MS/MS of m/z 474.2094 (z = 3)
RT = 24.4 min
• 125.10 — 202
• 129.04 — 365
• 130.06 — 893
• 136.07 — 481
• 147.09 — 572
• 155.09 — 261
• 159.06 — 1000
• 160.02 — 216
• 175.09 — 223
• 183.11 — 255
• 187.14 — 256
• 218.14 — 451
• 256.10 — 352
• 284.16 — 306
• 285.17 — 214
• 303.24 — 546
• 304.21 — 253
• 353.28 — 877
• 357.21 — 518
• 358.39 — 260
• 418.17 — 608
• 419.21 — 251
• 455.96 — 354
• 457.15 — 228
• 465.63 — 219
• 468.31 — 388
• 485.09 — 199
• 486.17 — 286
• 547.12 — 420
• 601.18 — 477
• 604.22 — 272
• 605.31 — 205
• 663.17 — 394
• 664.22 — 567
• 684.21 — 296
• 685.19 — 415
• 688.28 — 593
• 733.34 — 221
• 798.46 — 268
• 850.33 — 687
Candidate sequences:
- DC(cam)RDWSDEPIK [90%]
- DC(cam)RDWSDEPLK [10%]
Mass alone cannot separate the I and L versions.
Mods: carbamidomethylation on C2 | Molecular formula: C59H89N17O22S | Monoisotopic mass: 1419.6089 Da | Mass error: -1.8 ppm | Intensity explained: 28% | Precursor neutral mass: 1419.606 Da | Order not fixed by the main ion series: D1-D4, P9-I10
Peak labels for the first candidate: [(147.09, "y1"), (357.21, "y3"), (486.17, "y4"), (601.18, "y5"), (688.28, "y6"), (547.12, "b4"), (733.34, "b5"), (129.04, "y1-H2O"), (159.06, "imm(W)")]

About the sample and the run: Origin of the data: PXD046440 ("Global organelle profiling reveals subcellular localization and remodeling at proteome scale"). The study covers Homo sapiens and Human coronavirus OC43. The enzyme used for digestion was trypsin. Acquisition: HCD on Orbitrap Fusion Lumos. Low-resolution MS/MS; allow 0.5 m/z on fragment masses.